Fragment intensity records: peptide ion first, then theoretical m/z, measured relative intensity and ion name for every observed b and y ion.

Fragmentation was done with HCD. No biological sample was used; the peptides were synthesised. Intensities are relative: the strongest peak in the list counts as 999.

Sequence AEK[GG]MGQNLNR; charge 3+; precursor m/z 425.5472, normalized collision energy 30
[175.119, 170] [y1] [201.087, 310] [b2] [201.627, 20] [y3++] [222.116, 20] [b3++] [289.162, 569] [y2]
[402.246, 490] [y3] [443.225, 250] [b3] [516.289, 999] [y4] [537.777, 110] [y8++] [574.265, 110] [b4]
[631.287, 50] [b5] [644.347, 120] [y5] [701.369, 519] [y6] [759.345, 50] [b6] [832.409, 220] [y7]

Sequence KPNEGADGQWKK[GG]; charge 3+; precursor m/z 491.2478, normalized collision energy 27
[226.155, 150] [b2] [261.156, 210] [y1] [263.635, 80] [b5++] [288.169, 110] [y3++] [299.153, 50] [b6++]
[340.198, 80] [b3] [352.198, 250] [y4++] [356.667, 310] [b7++] [380.709, 90] [y5++] [385.177, 220] [b8++]
[389.251, 250] [y2] [449.207, 180] [b9++] [469.241, 110] [b4] [526.262, 390] [b5] [575.330, 999] [y3]
[597.299, 819] [b6] [606.294, 100] [b11++] [672.321, 160] [y11++] [703.389, 210] [y4] [712.326, 909] [b7]
[760.410, 150] [y5] [769.348, 480] [b8] [897.406, 450] [b9] [1083.485, 120] [b10]

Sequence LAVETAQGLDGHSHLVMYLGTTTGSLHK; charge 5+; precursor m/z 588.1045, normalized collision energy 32
[147.113, 160] [y1] [185.128, 999] [b2] [271.158, 30] [y5++] [284.172, 310] [y2] [284.197, 110] [b3]
[321.682, 130] [y6++] [372.206, 140] [y7++] [397.256, 60] [y3] [413.239, 80] [b4] [422.730, 80] [y8++]
[451.241, 110] [y9++] [484.288, 110] [y4] [507.783, 100] [y10++] [510.595, 10] [b15+++] [541.309, 609] [y5]
[543.618, 20] [b16+++] [585.324, 80] [b6] [587.298, 30] [b17+++] [640.318, 20] [b13++] [641.652, 20] [b18+++]
[642.357, 659] [y6] [654.834, 50] [y12++] [685.342, 30] [y19+++] [698.354, 40] [b20+++] [708.847, 80] [b14++]
[742.044, 50] [y21+++] [743.405, 460] [y7] [765.389, 40] [b15++] [770.404, 50] [b8] [784.730, 10] [y22+++]
[799.402, 20] [b23+++] [808.409, 30] [y23+++] [814.923, 60] [b16++] [829.440, 10] [y15++] [842.092, 30] [y24+++]
[844.452, 210] [y8] [847.420, 20] [b25+++] [880.443, 60] [b17++] [901.474, 939] [y9] [961.975, 40] [b18++]
[969.996, 30] [y18++] [1014.558, 260] [y10] [1018.517, 20] [b19++] [1027.510, 60] [y19++] [1112.563, 50] [y21++]
[1176.592, 10] [y22++] [1177.621, 120] [y11] [1308.662, 80] [y12] [1407.730, 20] [y13]

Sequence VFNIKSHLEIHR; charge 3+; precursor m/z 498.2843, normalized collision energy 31
[175.119, 170] [y1] [247.144, 150] [b2] [312.178, 70] [y2] [334.198, 60] [y5++] [361.187, 70] [b3]
[402.727, 90] [y6++] [413.732, 50] [b7++] [425.262, 180] [y3] [446.243, 100] [y7++] [510.291, 450] [y8++]
[534.795, 20] [b9++] [554.305, 290] [y4] [566.833, 250] [y9++] [623.854, 999] [y10++] [667.389, 180] [y5]
[697.389, 749] [y11++] [804.448, 170] [y6] [891.480, 390] [y7] [1019.574, 130] [y8]

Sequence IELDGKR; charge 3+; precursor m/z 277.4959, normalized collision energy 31
[175.119, 789] [y1] [180.621, 340] [y3++] [238.135, 200] [y4++] [243.134, 60] [b2] [294.677, 80] [y5++]
[303.214, 120] [y2] [359.198, 60] [y6++] [360.235, 969] [y3] [475.262, 999] [y4] [588.346, 80] [y5]

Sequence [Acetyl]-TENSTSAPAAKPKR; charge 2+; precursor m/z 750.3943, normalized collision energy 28
[175.119, 160] [y1] [273.108, 30] [b2] [384.248, 60] [y7++] [387.151, 140] [b3] [400.267, 440] [y3]
[419.767, 30] [y8++] [463.283, 50] [y9++] [474.183, 200] [b4] [513.806, 90] [y10++] [528.362, 130] [y4]
[557.322, 100] [y11++] [575.231, 50] [b5] [599.399, 60] [y5] [614.344, 210] [y12++] [662.263, 10] [b6]
[670.436, 30] [y6] [678.865, 160] [y13++] [767.489, 999] [y7] [838.526, 270] [y8] [925.558, 380] [y9]
[1026.605, 220] [y10] [1113.637, 120] [y11] [1227.680, 50] [y12] [1325.670, 60] [b13]

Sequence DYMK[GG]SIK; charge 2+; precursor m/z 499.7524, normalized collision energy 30
[147.113, 200] [y1] [260.197, 60] [y2] [279.098, 320] [b2] [347.229, 250] [y3] [360.707, 80] [y5++]
[410.138, 20] [b3] [442.239, 100] [y6++] [589.367, 529] [y4] [652.276, 20] [b4] [720.407, 999] [y5]
[739.308, 10] [b5] [883.471, 30] [y6]

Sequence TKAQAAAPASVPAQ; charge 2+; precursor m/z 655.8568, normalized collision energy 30
[147.076, 350] [y1] [218.114, 140] [y2] [315.166, 999] [y3] [414.235, 30] [y4] [500.283, 20] [b5]
[571.320, 50] [b6] [642.357, 170] [b7] [669.357, 60] [y7] [739.410, 20] [b8] [740.394, 20] [y8]
[810.447, 30] [b9] [811.431, 10] [y9] [897.479, 50] [b10] [996.547, 330] [b11] [1164.637, 20] [b13]